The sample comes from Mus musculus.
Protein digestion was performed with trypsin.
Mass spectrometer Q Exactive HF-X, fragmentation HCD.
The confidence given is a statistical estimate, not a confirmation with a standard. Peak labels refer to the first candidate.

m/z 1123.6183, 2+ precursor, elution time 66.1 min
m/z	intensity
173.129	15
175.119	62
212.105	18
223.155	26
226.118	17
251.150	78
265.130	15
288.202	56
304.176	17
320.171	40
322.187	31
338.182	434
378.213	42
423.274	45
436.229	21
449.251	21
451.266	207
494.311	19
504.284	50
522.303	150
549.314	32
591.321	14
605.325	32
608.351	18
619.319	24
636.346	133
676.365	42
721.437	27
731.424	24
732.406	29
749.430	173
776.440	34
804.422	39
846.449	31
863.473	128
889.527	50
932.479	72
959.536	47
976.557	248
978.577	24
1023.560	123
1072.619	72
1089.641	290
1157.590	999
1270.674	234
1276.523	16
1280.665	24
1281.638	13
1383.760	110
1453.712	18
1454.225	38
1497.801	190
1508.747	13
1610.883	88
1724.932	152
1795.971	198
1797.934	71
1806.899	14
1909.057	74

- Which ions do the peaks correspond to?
  175.12 is y1 +R, 288.20 is y2 +L, 605.33 is y5 +TSE, 676.37 is y6 +A, 804.42 is y7 +Q, 932.48 is y9 +GA, 1157.59 is y11 +PQ, 1270.67 is y12 +L, 1383.76 is y13 +L, 1497.80 is y14 +N, 1610.88 is y15 +L, 1724.93 is y16 +N, 1795.97 is y17 +A, 1909.06 is y18 +L, 1023.56 is y19++ +H, 338.18 is b3 +TVH, 451.27 is b4 +L, 522.30 is b5 +A, 636.35 is b6 +N, 749.43 is b7 +L, 863.47 is b8 +N, 976.56 is b9 +L, 1089.64 is b10 +L, 320.17 is b3-H2O, 619.32 is b6-NH3, 731.42 is b7-H2O, 732.41 is b7-NH3, 846.45 is b8-NH3, 959.54 is b9-NH3, 1072.62 is b10-NH3, 173.13 is a2, 423.27 is a4, 494.31 is a5, 608.35 is a6, 721.44 is a7, 223.16 is internal HL-CO, 226.12 is internal PQ, 251.15 is internal HL, 322.19 is internal HLA, 436.23 is internal HLAN

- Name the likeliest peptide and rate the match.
  TVHLANLNLLPQGAQATSELR (confidence 99%)

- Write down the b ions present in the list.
  b3, b4, b5, b6, b7, b8, b9 and b10.

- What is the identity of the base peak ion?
  m/z 1157.590: y11, the last 11 residues (PQGAQATSELR), charge 1+.